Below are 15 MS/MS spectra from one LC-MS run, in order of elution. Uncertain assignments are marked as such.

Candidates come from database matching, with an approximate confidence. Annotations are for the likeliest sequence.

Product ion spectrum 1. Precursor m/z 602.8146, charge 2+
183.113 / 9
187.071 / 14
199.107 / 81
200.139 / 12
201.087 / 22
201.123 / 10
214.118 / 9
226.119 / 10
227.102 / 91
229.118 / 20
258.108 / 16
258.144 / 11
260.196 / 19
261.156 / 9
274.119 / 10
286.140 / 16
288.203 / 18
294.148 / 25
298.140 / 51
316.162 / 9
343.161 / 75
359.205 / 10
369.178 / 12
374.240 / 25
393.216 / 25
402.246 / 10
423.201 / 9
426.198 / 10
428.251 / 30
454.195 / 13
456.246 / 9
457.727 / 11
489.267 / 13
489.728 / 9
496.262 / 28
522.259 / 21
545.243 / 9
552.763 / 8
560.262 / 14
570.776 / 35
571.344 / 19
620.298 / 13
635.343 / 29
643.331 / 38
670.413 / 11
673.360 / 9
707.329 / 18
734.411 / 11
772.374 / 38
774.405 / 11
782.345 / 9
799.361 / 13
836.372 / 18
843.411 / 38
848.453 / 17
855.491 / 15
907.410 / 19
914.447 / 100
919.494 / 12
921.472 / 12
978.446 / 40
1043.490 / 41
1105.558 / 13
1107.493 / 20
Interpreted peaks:
294.148: y2
393.216: y3
522.259: y4
635.343: y5
734.411: y6
848.453: y7
919.494: y8
1105.558: y10
286.140: b3
571.344: y5-CH4SO
670.413: y6-CH4SO
855.491: y8-CH4SO
454.195: b5-NH3
258.144: a3
Top candidate: VGEANVIEVM(ox)K
Estimated confidence: 0.90
Calculated mass: 1203.6169 Da
Backbone bonds with an ion: 8 of 10

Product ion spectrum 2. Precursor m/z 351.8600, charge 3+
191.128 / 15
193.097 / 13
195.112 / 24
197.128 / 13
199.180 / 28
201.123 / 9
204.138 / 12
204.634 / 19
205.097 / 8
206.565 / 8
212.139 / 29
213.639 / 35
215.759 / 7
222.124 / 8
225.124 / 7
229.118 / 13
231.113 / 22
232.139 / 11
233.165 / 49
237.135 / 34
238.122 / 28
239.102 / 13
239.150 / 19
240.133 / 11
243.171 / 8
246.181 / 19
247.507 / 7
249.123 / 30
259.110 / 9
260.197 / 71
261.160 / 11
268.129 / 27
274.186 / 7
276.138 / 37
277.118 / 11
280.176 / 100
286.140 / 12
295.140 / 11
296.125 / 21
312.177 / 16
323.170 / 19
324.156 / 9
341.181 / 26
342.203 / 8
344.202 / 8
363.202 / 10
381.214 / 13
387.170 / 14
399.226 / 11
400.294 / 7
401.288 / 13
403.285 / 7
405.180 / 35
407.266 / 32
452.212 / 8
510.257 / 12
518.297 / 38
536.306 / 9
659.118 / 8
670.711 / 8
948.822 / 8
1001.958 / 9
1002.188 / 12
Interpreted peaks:
260.197: y2
407.266: y3
204.138: y3^2+
536.306: y4
276.138: b2
405.180: b3
324.156: b5^2+
243.171: y2-NH3
518.297: y4-H2O
212.139: b2-CH4SO
259.110: b2-NH3
341.181: b3-CH4SO
387.170: b3-H2O
Top candidate: M(ox)KELEFLK
Estimated confidence: 0.99
Calculated mass: 1052.5576 Da
Backbone bonds with an ion: 5 of 7

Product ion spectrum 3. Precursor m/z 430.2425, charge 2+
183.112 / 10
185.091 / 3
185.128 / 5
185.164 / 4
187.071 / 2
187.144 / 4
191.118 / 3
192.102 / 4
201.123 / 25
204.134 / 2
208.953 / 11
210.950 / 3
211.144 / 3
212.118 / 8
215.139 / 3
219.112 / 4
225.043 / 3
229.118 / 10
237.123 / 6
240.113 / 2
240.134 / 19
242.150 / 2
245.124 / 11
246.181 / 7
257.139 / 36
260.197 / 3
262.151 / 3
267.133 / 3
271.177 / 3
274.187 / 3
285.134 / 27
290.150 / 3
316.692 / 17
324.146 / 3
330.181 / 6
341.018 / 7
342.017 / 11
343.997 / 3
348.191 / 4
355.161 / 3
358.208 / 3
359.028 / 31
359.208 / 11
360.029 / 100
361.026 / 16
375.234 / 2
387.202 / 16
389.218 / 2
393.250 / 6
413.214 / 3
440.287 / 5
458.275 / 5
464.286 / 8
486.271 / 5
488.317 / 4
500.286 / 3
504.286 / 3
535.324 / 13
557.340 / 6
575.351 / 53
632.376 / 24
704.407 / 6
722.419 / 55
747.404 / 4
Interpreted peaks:
262.151: y2
375.234: y3
488.317: y4
575.351: y5
722.419: y6
285.134: b2
245.124: y2-NH3
358.208: y3-NH3
557.340: y5-H2O
704.407: y6-H2O
257.139: a2
330.181: int(FSL-H2O)
348.191: int(FSL)
Top candidate: HFSLLSR
Estimated confidence: 0.99
Calculated mass: 858.4712 Da
Backbone bonds with an ion: 5 of 6
Probably mixed in: IDPAAFVK, 2+, precursor 430.75. Ions: b2 229.118, y2 246.181, y3 393.250, y4 464.286, y5 535.324, y6 632.376, y7 747.404

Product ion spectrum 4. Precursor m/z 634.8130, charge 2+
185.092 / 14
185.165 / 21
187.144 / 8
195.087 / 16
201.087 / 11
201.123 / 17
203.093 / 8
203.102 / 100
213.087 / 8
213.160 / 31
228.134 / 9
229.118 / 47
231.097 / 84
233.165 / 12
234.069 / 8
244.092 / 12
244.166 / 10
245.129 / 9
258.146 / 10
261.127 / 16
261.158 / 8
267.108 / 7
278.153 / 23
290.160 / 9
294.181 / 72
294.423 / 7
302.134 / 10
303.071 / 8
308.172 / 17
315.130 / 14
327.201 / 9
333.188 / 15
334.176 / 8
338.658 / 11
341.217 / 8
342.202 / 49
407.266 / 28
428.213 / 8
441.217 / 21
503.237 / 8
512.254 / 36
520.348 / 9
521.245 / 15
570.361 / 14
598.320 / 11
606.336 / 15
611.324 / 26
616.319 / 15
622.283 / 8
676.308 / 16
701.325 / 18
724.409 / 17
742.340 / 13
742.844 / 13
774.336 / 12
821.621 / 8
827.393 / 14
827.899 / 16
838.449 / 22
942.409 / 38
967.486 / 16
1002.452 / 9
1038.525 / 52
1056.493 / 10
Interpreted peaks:
278.153: y2
441.217: y3
512.254: y4
611.324: y5
724.409: y6
838.449: y7
967.486: y8
1038.525: y9
231.097: b2
302.134: b3
261.127: y2-NH3
213.087: b2-H2O
203.102: a2
315.130: int(AEN)
327.201: int(NLV)
334.176: int(VAY)
428.213: int(AENL)
Top candidate: TEAENLVAYMK
Estimated confidence: 0.99
Calculated mass: 1267.6118 Da
Backbone bonds with an ion: 8 of 10

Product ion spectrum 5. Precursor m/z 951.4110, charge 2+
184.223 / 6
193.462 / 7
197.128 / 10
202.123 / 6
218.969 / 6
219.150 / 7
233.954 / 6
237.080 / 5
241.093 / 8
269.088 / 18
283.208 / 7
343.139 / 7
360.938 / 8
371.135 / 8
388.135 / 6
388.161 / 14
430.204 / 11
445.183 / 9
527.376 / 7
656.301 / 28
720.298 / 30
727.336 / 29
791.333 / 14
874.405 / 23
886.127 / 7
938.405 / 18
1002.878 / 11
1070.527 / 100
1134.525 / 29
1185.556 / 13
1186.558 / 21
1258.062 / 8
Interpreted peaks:
720.298: y6
791.333: y7
938.405: y8
1134.525: y10
430.204: y4-CH4SO
656.301: y6-CH4SO
727.336: y7-CH4SO
874.405: y8-CH4SO
1070.527: y10-CH4SO
1185.556: y11-CH4SO
269.088: b4-NH3
Top candidate: GNGGFGYDPVFAPEGM(ox)DR
Estimated confidence: 0.60

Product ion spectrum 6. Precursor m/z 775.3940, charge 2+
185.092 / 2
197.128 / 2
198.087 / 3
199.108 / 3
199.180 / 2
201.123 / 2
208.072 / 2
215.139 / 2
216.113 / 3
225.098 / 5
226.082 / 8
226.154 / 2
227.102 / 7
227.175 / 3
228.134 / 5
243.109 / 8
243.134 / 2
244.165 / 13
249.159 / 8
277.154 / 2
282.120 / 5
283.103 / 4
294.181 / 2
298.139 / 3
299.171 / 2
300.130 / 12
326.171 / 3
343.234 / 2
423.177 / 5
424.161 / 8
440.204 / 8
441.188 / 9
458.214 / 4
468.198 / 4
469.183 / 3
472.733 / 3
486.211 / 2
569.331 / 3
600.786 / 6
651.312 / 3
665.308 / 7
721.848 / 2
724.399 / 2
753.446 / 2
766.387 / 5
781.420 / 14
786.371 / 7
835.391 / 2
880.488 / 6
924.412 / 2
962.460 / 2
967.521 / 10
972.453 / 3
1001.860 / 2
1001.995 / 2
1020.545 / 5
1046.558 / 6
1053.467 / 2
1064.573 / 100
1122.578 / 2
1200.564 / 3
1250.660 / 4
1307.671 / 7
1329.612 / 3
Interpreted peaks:
724.399: y6
781.420: y7
880.488: y8
967.521: y9
1064.573: y10
1250.660: y11
1307.671: y12
243.109: b2
300.130: b3
486.211: b4
1046.558: y10-H2O
225.098: b2-H2O
226.082: b2-NH3
282.120: b3-H2O
283.103: b3-NH3
468.198: b4-H2O
469.183: b4-NH3
458.214: a4
766.387: precursor-H2O^2+
185.092: int(PS)
201.123: int(TV)
Top candidate: QNGWPSVGTTFTVR
Estimated confidence: 0.99
Calculated mass: 1548.7685 Da
Backbone bonds with an ion: 7 of 13
Probably mixed in: LYEGTRDHLDEIELAPEVPK, 3+, precursor 775.40. Ions: y2 244.165, b2 277.154, y3 343.234, y5 569.331, y7 753.446, b7 835.391, b8 972.453, b10 1200.564, b11 1329.612

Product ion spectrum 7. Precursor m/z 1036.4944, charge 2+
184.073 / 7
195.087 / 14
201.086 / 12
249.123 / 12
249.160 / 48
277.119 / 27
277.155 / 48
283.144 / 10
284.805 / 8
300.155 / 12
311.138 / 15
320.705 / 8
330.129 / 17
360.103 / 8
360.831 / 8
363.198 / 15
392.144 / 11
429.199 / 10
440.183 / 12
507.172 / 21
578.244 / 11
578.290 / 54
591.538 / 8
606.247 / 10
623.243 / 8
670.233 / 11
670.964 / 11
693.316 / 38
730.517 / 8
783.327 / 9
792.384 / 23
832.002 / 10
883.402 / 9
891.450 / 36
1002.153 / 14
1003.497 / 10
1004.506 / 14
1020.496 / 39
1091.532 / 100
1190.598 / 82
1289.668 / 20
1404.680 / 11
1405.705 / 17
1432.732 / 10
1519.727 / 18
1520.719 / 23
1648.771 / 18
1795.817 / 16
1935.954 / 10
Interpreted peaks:
363.198: y3
578.290: y5
693.316: y6
792.384: y7
891.450: y8
1020.496: y9
1091.532: y10
1190.598: y11
1289.668: y12
1519.727: y14
1648.771: y15
1795.817: y16
277.155: b2
249.160: a2
201.086: int(AE)
249.123: int(FE-CO)
277.119: int(FE)
283.144: int(YF-CO)
300.155: int(VAE)
311.138: int(YF)
330.129: int(DDV)
360.103: int(EDD)
392.144: int(FED)
429.199: int(DDVV)
440.183: int(YFE)
507.172: int(FEDD)
1520.719: y14 isotope
Top candidate: IYFEDDVVAEVVDNTTSR
Estimated confidence: 0.99
Calculated mass: 2070.9746 Da
Backbone bonds with an ion: 12 of 17

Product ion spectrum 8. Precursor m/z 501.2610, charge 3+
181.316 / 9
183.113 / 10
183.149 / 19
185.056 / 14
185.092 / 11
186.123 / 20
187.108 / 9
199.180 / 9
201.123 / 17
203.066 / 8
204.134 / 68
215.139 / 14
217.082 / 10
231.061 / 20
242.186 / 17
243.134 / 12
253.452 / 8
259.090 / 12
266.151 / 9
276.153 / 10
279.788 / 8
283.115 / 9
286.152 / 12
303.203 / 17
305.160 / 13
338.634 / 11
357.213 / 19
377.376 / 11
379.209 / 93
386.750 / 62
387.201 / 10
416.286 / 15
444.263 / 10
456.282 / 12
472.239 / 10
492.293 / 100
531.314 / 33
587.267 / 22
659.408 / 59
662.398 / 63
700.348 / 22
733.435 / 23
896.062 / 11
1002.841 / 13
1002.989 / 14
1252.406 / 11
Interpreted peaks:
379.209: y3
492.293: y4
662.398: y6
733.435: y7
201.123: b2
305.160: y2-NH3
183.113: b2-H2O
Top candidate: LSEEFYAGILGFR
Estimated confidence: 0.90
Calculated mass: 1500.7613 Da
Backbone bonds with an ion: 5 of 12

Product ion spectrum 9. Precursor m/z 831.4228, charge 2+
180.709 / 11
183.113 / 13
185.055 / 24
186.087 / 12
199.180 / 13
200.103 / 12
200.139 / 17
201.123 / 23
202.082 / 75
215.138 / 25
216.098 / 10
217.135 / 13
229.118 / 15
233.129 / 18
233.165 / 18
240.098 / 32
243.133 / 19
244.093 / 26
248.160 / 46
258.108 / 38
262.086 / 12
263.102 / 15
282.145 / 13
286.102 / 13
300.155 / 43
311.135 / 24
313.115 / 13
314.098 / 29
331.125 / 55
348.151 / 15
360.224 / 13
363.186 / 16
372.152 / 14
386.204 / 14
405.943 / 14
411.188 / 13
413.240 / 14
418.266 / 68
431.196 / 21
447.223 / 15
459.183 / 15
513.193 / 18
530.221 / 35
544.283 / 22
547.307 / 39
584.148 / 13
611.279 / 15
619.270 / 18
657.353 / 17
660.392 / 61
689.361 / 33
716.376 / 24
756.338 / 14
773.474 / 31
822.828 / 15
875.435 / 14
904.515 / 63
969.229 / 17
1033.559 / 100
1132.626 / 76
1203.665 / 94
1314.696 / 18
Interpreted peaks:
248.160: y2
418.266: y4
547.307: y5
660.392: y6
773.474: y7
904.515: y8
1033.559: y9
1132.626: y10
1203.665: y11
202.082: b2
331.125: b3
459.183: b4
530.221: b5
1314.696: y12-NH3
185.055: b2-NH3
313.115: b3-H2O
314.098: b3-NH3
513.193: b5-NH3
611.279: b6-H2O
200.103: int(QA)
201.123: int(VE-CO)
215.138: int(IT)
216.098: int(NE-CO)
229.118: int(VE)
240.098: int(EQ-H2O)
243.133: int(LE)
244.093: int(NE)
258.108: int(EQ)
282.145: int(AVE-H2O)
300.155: int(AVE)
372.152: int(NEQ)
413.240: int(ILEG)
431.196: int(AVEM)
Top candidate: SNEQAVEMILEGITK
Estimated confidence: 0.99
Calculated mass: 1660.8342 Da
Backbone bonds with an ion: 11 of 14

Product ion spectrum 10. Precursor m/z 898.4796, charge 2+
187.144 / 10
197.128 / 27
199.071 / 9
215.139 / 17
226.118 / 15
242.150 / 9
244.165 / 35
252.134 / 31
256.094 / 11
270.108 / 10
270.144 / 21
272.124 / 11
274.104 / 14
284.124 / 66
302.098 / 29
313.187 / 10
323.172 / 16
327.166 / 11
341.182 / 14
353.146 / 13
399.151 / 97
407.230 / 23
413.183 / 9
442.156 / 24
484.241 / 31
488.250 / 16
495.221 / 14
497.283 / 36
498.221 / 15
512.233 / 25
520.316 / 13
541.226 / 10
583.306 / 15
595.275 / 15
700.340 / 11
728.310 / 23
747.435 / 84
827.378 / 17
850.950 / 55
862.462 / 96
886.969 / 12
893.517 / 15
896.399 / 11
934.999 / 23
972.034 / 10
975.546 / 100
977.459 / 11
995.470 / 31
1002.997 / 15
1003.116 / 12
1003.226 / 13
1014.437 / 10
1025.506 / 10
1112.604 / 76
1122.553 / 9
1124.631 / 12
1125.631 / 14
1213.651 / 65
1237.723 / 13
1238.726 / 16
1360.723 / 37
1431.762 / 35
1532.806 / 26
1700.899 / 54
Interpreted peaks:
244.165: y2
407.230: y3
520.316: y4
1124.631: y10
1237.723: y11
270.108: b3-H2O
442.156: b5-H2O
541.226: b6-H2O
1125.631: y10 isotope
1238.726: y11 isotope
Top candidate: EGTDGVITSAVFVLYPK
Estimated confidence: 0.90
Calculated mass: 1794.9404 Da
Backbone bonds with an ion: 5 of 16

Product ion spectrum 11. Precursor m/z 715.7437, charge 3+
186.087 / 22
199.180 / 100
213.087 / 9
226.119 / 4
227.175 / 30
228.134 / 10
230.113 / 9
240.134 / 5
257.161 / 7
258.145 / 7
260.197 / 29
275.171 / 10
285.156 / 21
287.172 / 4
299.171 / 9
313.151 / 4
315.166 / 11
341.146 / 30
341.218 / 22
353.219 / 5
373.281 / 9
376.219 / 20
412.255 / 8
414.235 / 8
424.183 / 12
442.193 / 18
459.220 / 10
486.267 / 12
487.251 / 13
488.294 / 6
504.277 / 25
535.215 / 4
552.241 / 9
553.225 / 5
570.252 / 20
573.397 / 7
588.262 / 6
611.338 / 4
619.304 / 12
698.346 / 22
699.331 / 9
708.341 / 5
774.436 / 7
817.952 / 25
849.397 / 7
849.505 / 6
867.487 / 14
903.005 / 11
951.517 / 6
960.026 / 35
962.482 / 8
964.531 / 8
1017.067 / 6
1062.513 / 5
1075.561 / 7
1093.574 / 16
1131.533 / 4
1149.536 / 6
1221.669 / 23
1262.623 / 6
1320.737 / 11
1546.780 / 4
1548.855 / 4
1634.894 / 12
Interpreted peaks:
260.197: y2
373.281: y3
573.397: y5
849.505: y7
964.531: y8
1093.574: y9
1221.669: y10
611.338: y10^2+
1320.737: y11
774.436: y14^2+
1634.894: y15
817.952: y15^2+
867.487: y16^2+
903.005: y17^2+
960.026: y18^2+
227.175: b2
341.218: b3
412.255: b4
1075.561: y9-H2O
951.517: y18-NH3^2+
199.180: a2
186.087: int(NA)
228.134: int(IN)
240.134: int(KE-H2O)
258.145: int(KE)
285.156: int(NAV)
299.171: int(INA)
315.166: int(AVSG)
Top candidate: LINAVSGGLVKEDFESLILK
Estimated confidence: 0.99
Calculated mass: 2144.2093 Da
Backbone bonds with an ion: 13 of 19

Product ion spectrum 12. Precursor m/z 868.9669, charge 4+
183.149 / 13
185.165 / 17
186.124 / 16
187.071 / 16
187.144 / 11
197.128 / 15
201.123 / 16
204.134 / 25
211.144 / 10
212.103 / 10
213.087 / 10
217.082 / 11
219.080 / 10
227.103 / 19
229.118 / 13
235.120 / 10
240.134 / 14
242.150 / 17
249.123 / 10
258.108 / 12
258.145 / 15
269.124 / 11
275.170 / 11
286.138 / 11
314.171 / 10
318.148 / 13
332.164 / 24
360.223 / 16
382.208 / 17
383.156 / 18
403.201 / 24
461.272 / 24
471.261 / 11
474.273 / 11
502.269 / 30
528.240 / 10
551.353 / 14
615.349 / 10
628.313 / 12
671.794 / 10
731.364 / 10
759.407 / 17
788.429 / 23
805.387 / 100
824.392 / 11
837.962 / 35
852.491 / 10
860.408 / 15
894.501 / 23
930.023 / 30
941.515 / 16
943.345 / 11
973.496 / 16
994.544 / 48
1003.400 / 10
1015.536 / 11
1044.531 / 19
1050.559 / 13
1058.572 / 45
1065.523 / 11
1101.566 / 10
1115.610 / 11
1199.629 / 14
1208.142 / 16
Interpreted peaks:
204.134: y2
360.223: y4
461.272: y5
788.429: y15^2+
837.962: y16^2+
894.501: y17^2+
930.023: y18^2+
994.544: y19^2+
1208.142: y23^2+
332.164: b3
403.201: b4
502.269: b5
615.349: b6
759.407: b8
1115.610: b12
186.124: y2-H2O
1199.629: y23-NH3^2+
551.353: b6-CH4SO
941.515: b10-H2O
474.273: a5
240.134: int(LSG-H2O)
258.145: int(LSG)
286.138: int(VGE)
314.171: int(EAI)
318.148: int(M(ox)AV)
Top candidate: LAM(ox)AVLSGLSVGEIQEAIVANRPETLYGITGVGK
Estimated confidence: 0.90
Calculated mass: 3471.8647 Da
Backbone bonds with an ion: 15 of 33

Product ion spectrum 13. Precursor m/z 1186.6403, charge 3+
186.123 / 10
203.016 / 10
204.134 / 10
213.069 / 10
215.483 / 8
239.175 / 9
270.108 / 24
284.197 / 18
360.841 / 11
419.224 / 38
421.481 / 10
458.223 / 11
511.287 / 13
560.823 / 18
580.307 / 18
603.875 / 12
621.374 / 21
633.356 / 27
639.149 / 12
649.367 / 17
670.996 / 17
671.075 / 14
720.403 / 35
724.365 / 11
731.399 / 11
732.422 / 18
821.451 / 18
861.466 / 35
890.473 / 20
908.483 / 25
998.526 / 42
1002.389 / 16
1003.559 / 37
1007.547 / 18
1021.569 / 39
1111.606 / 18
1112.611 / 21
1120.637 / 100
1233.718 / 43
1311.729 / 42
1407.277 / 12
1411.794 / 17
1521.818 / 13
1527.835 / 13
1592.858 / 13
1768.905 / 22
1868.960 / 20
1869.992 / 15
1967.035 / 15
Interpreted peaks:
204.134: y2
419.224: y5
633.356: y7
732.422: y8
861.466: y9
998.526: y10
1111.606: y11
1311.729: y13
1768.905: y17
1967.035: y19
284.197: b3
649.367: b6
720.403: b7
821.451: b8
908.483: b9
1021.569: b10
511.287: b10^2+
1120.637: b11
560.823: b11^2+
1233.718: b12
186.123: y2-H2O
890.473: b9-H2O
1003.559: b10-H2O
621.374: a6
1112.611: y11 isotope
Top candidate: GILLDHATSLVIGETAVVEDNVSLLHEVTLGGTGK
Estimated confidence: 0.99
Calculated mass: 3556.8988 Da
Backbone bonds with an ion: 18 of 34

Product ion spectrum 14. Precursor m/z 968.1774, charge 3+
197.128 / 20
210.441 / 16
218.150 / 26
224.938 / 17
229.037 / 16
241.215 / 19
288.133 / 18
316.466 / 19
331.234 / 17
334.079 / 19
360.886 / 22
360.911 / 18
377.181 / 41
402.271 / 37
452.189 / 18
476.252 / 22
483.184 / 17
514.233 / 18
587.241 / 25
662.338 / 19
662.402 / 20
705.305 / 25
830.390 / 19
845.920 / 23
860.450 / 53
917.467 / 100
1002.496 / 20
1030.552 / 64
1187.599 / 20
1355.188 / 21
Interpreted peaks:
218.150: y2
331.234: y3
402.271: y4
860.450: y10
917.467: y11
1030.552: y12
377.181: b4
476.252: b5
288.133: b3-H2O
Top candidate: GTFAVAQALADATAEGAITIIGGGDSAAAIAK
Estimated confidence: 0.90
Calculated mass: 2901.5084 Da
Backbone bonds with an ion: 8 of 31

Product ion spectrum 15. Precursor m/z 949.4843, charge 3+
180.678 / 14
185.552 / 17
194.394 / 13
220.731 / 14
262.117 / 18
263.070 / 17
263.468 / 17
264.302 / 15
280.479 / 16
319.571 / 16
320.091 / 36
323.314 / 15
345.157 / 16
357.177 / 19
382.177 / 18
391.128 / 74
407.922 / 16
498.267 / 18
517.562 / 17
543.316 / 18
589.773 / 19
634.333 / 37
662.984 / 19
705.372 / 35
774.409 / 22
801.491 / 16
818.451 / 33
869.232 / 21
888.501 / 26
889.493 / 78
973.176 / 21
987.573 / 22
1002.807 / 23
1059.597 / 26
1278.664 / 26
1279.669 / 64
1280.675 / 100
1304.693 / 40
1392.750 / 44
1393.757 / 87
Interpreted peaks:
634.333: y6
705.372: y7
818.451: y8
889.493: y9
1059.597: y11
1304.693: y14
382.177: b8-H2O^2+
345.157: int(AMAA)
Top candidate: GAIHPGM(ox)TLVDWTFGTSGIALAMAAVSR
Estimated confidence: 0.60
Probably mixed in: M(ox)DGAIIYEVLSNVGLER, 2+, precursor 947.98. Ions: b2 263.070, b3 320.091, b4 391.128, y7 774.409, y11 1278.664

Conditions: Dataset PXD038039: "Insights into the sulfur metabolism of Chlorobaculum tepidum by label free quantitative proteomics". Species: Chlorobaculum tepidum TLS. Experimental condition: material: whole cell lysate; time: 20 hours post incubation. Enzymatic digestion was performed using trypsin. Fragmentation method: HCD.